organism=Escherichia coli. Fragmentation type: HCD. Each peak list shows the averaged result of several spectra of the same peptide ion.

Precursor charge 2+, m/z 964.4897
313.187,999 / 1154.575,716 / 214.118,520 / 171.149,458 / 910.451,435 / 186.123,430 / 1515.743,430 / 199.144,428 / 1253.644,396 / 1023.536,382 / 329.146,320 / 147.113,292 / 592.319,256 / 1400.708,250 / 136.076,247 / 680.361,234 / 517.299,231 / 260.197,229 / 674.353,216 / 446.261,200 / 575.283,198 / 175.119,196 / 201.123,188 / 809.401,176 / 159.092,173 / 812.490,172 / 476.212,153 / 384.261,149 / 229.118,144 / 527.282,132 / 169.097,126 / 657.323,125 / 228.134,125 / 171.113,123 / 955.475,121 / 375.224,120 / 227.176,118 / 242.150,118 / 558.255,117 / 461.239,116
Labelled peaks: 147.11: y1 +K, 260.20: y2 +I, 375.22: y3 +D, 446.26: y4 +A, 517.30: y5 +A, 680.36: y6 +Y, 809.40: y7 +E, 910.45: y8 +T, 1023.54: y9 +L, 1154.58: y10 +M, 1253.64: y11 +V, 1400.71: y12 +F, 1515.74: y13 +D, 199.14: b2 +VV, 657.32: b6-H2O, 171.15: a2, 955.48: precursor-H2O(2+), 201.12: int. DI-CO, 229.12: int. DI, 461.24: int. VDFV, 136.08: imm. Y
Hits:
  VVN(deam)VDFVMLTEYAADIK | confident
Modified residues: deamidation on N3
Taxon: Escherichia coli